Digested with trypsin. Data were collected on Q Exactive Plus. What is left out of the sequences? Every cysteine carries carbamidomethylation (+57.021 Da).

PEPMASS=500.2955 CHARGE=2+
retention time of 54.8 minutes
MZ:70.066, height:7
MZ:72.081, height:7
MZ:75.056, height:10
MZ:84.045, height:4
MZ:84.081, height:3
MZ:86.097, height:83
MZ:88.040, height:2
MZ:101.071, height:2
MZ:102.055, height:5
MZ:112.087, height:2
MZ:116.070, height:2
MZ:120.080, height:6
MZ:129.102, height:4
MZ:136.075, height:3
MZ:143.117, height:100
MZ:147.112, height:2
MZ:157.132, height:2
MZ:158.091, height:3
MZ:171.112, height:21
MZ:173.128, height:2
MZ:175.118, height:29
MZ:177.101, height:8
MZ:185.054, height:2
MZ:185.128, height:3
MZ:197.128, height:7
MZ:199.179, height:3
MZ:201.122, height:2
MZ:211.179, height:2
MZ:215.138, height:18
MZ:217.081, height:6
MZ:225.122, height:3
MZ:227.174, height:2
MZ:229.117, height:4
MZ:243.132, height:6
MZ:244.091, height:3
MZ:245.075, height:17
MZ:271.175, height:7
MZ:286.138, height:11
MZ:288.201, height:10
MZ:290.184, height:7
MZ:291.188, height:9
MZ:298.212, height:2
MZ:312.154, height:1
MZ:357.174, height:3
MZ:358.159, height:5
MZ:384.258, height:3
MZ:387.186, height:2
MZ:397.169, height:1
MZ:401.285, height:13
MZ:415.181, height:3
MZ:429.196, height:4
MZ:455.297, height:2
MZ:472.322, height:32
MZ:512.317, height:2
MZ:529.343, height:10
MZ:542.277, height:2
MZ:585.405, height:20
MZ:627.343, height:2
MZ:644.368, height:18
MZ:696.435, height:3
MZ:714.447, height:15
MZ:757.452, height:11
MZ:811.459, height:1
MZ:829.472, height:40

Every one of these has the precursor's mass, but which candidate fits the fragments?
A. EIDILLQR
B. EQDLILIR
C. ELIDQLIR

Option C. Count the b and y ions that match: 5 for A, 3 for B and 7 for C.

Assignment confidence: 99%
Labelled peaks: imm. E-H2O 84.045, imm. L/I 86.097, imm. D 88.040, imm. Q 101.071, a1 102.055, imm. R-NH3 112.087, y1-NH3 158.091, y1 175.118, a2 215.138, b2-H2O 225.122, b2 243.132, y2-NH3 271.175, y2 288.201, internal IDQ 357.174, y3-NH3 384.258, y3 401.285, y4-NH3 512.317, y4 529.343, y5-NH3 627.343, y5 644.368, y6 757.452